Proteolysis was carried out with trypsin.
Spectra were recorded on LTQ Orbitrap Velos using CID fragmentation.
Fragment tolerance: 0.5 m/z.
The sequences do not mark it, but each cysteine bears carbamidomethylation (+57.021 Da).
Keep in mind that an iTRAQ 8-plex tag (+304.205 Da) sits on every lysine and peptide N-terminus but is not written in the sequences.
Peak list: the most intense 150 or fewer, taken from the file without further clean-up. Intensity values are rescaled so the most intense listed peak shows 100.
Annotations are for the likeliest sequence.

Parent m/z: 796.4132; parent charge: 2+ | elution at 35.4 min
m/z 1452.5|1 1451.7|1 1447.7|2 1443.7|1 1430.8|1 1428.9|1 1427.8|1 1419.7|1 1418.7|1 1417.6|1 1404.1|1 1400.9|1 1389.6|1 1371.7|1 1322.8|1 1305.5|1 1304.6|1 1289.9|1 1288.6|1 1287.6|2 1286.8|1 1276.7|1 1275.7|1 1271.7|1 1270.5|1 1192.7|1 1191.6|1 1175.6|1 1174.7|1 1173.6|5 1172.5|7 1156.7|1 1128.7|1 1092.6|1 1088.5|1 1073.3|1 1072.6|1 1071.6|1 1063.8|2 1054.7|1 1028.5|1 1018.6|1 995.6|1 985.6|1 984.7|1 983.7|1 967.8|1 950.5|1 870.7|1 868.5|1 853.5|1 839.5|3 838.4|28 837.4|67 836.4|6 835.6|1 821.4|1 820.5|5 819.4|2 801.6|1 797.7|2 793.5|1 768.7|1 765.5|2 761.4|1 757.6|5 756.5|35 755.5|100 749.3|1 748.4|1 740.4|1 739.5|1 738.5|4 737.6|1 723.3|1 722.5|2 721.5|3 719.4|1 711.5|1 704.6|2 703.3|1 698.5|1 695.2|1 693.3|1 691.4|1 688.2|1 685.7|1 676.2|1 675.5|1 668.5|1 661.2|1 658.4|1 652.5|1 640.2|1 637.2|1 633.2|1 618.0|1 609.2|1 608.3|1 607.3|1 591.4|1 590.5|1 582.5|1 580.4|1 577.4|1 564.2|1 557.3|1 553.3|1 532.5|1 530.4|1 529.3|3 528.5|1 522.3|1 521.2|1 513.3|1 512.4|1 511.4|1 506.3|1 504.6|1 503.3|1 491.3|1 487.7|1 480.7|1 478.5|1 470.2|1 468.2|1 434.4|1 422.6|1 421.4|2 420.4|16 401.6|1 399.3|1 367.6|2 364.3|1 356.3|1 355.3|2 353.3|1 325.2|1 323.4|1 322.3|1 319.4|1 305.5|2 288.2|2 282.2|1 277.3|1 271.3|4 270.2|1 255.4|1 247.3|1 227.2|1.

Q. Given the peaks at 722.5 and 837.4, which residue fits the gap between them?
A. Observed 114.9, residue mass 115.0, matched to aspartate (D).

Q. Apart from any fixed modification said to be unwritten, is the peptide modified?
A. No, there is none to report.

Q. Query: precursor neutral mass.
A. 1590.812 Da, where the mass equals 2 times (m/z − 1.00728).

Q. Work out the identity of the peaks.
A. 755.5 (y6), 837.4 (b5), 756.5 (y6 isotope), 838.4 (b5 isotope), 420.4 (b1), 1172.5 (y10), 820.5 (b5-NH3), 738.5 (y6-NH3), 271.3 (y2-NH3), 529.3 (y4), 819.4 (b5-H2O), 288.2 (y2), 722.5 (b4), 421.4 (b1 isotope), 821.4 (b5-NH3 isotope), 723.3 (b4 isotope), 530.4 (y4 isotope), 739.5 (y6-NH3 isotope)

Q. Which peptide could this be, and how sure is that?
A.
#1 DTSNDPEQLLR | 0.99

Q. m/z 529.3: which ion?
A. Ion: y4. m/z: 529.3. Corresponds to the last 4 residues (QLLR), charge 1+.

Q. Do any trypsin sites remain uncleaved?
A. Missed cleavages: none.

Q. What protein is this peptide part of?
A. ubiquitinyl hydrolase 1 (Otulin, B0BMY6, Rattus norvegicus), residues 265 to 275.

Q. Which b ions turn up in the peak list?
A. b1, b4 and b5.